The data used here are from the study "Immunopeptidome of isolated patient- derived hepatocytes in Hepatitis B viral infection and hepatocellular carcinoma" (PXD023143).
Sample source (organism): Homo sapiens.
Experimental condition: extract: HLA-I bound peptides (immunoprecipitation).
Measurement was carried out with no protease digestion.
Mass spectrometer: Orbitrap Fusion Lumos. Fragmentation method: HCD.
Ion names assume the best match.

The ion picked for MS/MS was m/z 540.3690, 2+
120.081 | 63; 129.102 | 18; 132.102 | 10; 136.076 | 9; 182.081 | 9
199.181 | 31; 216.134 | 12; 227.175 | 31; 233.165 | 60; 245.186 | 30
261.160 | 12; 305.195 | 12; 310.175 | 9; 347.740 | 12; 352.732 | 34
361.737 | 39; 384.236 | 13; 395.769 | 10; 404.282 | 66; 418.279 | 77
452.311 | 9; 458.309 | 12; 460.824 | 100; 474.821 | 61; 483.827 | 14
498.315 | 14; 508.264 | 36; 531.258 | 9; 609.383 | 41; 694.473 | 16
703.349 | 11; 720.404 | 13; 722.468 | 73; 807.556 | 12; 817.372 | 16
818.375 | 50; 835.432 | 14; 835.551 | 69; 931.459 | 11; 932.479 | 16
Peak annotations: 132.102 [y(1)]; 245.186 [y(2)]; 483.827 [y(8)^2+]; 384.236 [b(3)]; 609.383 [b(5)]; 305.195 [b(5)^2+]; 722.468 [b(6)]; 361.737 [b(6)^2+]; 835.551 [b(7)]; 418.279 [b(7)^2+]; 474.821 [b(8)^2+]; 227.175 [y(2)-H2O]; 352.732 [b(6)-H2O^2+]; 694.473 [a(6)]; 807.556 [a(7)]
Interpretation: IRNPKILLL
Confidence: 99%
Mods: none; Chemical formula: C51H94N14O11; Calculated mass: 1078.7226 Da; Precursor error: +0.7 ppm; Intensity explained: 46%; Protein match: Bile salt export pump (ABCB11, O95342); Residues: 574-582; Species: Homo sapiens